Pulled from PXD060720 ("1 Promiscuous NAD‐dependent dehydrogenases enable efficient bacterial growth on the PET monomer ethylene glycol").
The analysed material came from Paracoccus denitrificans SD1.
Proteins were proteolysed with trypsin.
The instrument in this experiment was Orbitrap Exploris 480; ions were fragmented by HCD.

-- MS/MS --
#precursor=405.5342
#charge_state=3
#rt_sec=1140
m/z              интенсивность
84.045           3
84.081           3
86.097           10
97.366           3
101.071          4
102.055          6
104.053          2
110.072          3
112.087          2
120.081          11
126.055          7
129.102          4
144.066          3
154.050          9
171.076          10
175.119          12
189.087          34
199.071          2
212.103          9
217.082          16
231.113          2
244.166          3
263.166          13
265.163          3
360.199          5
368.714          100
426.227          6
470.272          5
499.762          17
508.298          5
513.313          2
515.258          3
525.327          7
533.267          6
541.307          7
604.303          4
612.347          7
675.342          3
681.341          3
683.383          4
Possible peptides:
- SEFDPNPPRR, probability 99%
Modified residues: none
Calculated monoisotopic mass: 1213.5840 Da
Intensity explained: 70%
Protein's organism: Paracoccus denitrificans
Assigned peaks: {"E-18 immonium": 84.045, "E immonium": 102.055, "R-17 immonium": 112.087, "F immonium": 120.081, "y1": 175.119, "a2": 189.087, "b2-18": 199.071, "internal-PN": 212.103, "b2": 217.082, "y4^2": 263.166, "y6-17^2": 360.199, "y6^2": 368.714, "y7^2": 426.227, "y8^2": 499.762, "y4-17": 508.298, "y4": 525.327}
Probably co-isolated: REALAAAESAAR (3+, m/z 405.89): b4 470.272, y5 533.267, b5 541.307, y6 604.303, b6 612.347, y7 675.342, b7 683.383